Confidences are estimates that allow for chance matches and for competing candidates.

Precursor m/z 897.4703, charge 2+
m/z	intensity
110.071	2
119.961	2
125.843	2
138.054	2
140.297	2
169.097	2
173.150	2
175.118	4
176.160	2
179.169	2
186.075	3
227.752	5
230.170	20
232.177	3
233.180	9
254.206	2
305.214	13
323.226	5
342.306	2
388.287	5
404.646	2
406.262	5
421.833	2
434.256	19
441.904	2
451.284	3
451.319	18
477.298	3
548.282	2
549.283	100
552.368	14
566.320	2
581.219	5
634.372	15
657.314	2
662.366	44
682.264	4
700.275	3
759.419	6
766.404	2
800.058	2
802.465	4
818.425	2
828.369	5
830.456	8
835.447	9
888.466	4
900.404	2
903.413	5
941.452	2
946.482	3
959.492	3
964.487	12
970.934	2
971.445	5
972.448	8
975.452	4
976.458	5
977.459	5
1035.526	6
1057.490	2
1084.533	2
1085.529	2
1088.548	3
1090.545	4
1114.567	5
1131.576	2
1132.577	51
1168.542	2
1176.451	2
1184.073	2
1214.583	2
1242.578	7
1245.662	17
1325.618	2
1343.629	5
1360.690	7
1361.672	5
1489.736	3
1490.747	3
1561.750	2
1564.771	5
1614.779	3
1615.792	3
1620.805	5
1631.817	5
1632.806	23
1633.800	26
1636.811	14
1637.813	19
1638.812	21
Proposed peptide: [TMTpro]-EDLPAEN[Ammonia-loss]GETK[TMTpro] - 0.70
Precursor neutral mass: 1792.926 Da
Fragment assignments: 169.097 -> int PA, 305.214 -> tag ion, 406.262 -> a_1, 434.256 -> b_1, 451.319 -> y_1, 549.283 -> b_2, 552.368 -> y_2, 581.219 -> int PAEN[Ammonia-loss]GE, 634.372 -> a_3, 662.366 -> b_3, 759.419 -> b_4, 802.465 -> a_5, 818.425 -> y_5-NH3, 830.456 -> b_5, 835.447 -> y_5, 888.466 -> precursor-H2O^2+, 946.482 -> y_6-H2O, 959.492 -> b_6, 964.487 -> y_6, 1035.526 -> y_7, 1114.567 -> y_8-H2O, 1132.577 -> y_8, 1214.583 -> a_9, 1242.578 -> b_9, 1245.662 -> y_9, 1325.618 -> b_10-H2O, 1343.629 -> b_10, 1360.690 -> y_10

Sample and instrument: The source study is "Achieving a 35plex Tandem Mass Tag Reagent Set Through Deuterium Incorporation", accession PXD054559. The material is from Homo sapiens. The sample: material: cells. The sample was digested using trypsin. Method used for fragmentation: HCD.